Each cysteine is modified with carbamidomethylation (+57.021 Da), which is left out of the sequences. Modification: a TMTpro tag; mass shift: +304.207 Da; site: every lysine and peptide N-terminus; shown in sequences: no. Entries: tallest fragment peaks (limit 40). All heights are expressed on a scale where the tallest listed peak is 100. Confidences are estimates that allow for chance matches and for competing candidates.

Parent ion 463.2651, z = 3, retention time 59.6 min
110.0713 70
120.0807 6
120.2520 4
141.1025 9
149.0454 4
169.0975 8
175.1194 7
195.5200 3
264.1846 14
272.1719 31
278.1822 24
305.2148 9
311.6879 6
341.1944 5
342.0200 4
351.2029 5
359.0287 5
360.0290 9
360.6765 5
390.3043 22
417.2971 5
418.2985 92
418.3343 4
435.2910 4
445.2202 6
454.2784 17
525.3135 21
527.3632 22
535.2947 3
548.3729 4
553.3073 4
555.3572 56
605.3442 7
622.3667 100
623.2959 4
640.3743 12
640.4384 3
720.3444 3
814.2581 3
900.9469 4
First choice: IHLPALS[Phospho]PR
ID confidence: 0.99
Other contenders: none close
Elemental formula: C54[13C]7H104N15[15N]2O17P
Theoretical neutral mass: 1386.7709 Da
Error: +1.8 ppm
Backbone bonds with an ion: 6 of 8
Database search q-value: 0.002
Precursor neutral mass: 1386.773 Da
Residues whose order the peaks leave open: A5-S7
Marked peaks:
- 110.0713: immonium H
- 141.1025: internal-PA-CO
- 169.0975: internal-PA
- 175.1194: y1
- 272.1719: y2
- 278.1822: b2++
- 305.2148: tag ion
- 311.6879: y6-H3PO4++
- 341.1944: y3-H3PO4
- 360.6765: y6++
- 390.3043: a1
- 418.2985: b1
- 454.2784: y4-H3PO4
- 525.3135: y5-H3PO4
- 527.3632: a2
- 555.3572: b2
- 622.3667: y6-H3PO4
- 623.2959: y5
- 720.3444: y6

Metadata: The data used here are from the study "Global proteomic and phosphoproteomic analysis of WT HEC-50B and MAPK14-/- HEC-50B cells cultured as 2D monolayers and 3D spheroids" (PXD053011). Material from Homo sapiens was analysed. The sample: strain: HEC-50B; material: cells; time: 12 days culture; extract: phosphopeptides (Fe-NTA enrichment); mixed conditions: wild type and MAPK14 knockout, 2D monolayer and 3D spheroid; fraction: 4. Proteolysis was carried out with trypsin. For these measurements the instrument was Orbitrap Exploris 480 and fragmentation was done by HCD.